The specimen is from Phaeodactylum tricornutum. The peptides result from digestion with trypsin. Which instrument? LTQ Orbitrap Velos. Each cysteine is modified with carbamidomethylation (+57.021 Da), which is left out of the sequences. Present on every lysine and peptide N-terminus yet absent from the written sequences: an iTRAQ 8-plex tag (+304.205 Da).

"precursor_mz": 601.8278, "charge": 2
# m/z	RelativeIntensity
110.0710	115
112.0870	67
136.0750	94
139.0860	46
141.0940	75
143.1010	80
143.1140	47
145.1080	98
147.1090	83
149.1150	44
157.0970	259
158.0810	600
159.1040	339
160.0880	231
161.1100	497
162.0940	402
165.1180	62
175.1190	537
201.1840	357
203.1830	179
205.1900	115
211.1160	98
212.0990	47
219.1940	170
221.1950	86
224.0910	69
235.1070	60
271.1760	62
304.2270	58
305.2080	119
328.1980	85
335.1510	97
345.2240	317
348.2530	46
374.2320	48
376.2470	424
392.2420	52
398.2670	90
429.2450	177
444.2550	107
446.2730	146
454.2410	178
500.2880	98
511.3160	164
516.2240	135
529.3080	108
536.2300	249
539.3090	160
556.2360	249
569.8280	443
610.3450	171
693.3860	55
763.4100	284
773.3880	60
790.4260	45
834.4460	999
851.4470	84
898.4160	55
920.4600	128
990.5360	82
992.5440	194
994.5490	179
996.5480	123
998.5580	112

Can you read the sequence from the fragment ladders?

The uncharged mass of the precursor at m/z 601.8278 (2+) is 1201.641 Da.

y ladder (C-terminus first), start = water + proton (19.018):
y1 175.1190: +156.1012 = R
y3 345.2240: +170.1050 = a gap that may be A + V, or G + L/I (this step gives no order)
y4 446.2730: +101.0490 = T
Difference between MH+ and the last y ion: 756.38 = residues not identified by this step

b series, reading in from the N-terminus, initial value a proton (1.007):
b1 376.2470: +375.2397 = A with the terminal +304.21
b2 539.3090: +163.0620 = Y
b3 610.3450: +71.0360 = A

The complement of y 446.2730 lies 147.04 from b 610.3450: M(+15.99)

Together the steps give AYAM[Oxidation]T{170.1050}R, with each open stretch written as its mass.

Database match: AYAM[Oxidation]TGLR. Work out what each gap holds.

170.1050: GL, 170.106 by calculation
Calculated mass 1201.643 Da; observed 1201.641 Da.

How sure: 0.99
Fragment annotation: 112.0870 is imm R-NH3; 136.0750 is imm Y; 175.1190 is y1; 271.1760 is y2-NH3; 328.1980 is y3-NH3; 345.2240 is y3; 348.2530 is a1; 376.2470 is b1; 429.2450 is y4-NH3; 446.2730 is y4; 511.3160 is a2; 529.3080 is y5-CH4SO; 539.3090 is b2; 569.8280 is prec-CH4SO++; 610.3450 is b3; 693.3860 is b4-CH4SO; 763.4100 is y7-CH4SO; 851.4470 is b6-CH4SO